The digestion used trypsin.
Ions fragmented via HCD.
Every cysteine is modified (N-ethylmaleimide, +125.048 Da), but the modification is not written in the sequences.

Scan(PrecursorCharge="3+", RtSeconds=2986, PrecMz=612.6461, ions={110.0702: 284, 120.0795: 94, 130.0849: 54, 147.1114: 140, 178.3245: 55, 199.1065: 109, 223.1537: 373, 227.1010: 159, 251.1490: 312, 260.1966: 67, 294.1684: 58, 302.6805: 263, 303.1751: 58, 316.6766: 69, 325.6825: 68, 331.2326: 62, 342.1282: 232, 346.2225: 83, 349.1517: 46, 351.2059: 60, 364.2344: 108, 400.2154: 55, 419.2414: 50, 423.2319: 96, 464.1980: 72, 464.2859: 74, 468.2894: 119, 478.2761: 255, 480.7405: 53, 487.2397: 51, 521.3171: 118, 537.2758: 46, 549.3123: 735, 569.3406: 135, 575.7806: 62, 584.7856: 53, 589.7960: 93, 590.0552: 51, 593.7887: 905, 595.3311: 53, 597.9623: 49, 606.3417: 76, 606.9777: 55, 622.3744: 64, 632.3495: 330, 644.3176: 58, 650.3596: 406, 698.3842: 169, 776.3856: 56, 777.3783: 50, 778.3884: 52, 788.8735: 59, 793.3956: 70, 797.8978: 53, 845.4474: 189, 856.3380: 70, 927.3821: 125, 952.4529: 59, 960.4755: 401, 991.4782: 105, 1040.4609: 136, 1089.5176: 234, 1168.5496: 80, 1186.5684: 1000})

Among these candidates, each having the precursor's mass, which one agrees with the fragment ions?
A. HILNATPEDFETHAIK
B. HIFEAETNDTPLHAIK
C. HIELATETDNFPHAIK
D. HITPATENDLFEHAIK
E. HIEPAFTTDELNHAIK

A
Count of matched b and y ions: 23 for A, 7 for B, 7 for C, 7 for D and 7 for E.

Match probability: 99%
Peak annotations: immonium H (110.0702) | immonium F (120.0795) | y(1)-NH3+ (130.0849) | y(1)+ (147.1114) | TP internal (199.1065) | a(2)+ (223.1537) | PE internal (227.1010) | b(2)+ (251.1490) | y(2)+ (260.1966) | b(6)-H2O++ (316.6766) | b(6)++ (325.6825) | y(3)+ (331.2326) | PED internal (342.1282) | b(3)-H2O+ (346.2225) | b(3)+ (364.2344) | LNAT internal (400.2154) | y(7)++ (423.2319) | y(4)+ (468.2894) | b(4)+ (478.2761) | y(8)++ (480.7405) | b(9)-H2O++ (487.2397) | a(5)+ (521.3171) | b(5)+ (549.3123) | y(5)+ (569.3406) | y(10)-H2O++ (584.7856) | y(10)++ (593.7887) | precursor-NH3+++ (606.9777) | b(6)-H2O+ (632.3495) | y(11)++ (644.3176) | b(6)+ (650.3596) | y(6)+ (698.3842) | b(14)++ (788.8735) | y(14)++ (793.3956) | y(7)+ (845.4474) | y(8)+ (960.4755) | b(9)+ (991.4782) | y(9)+ (1089.5176) | y(10)-H2O+ (1168.5496) | y(10)+ (1186.5684)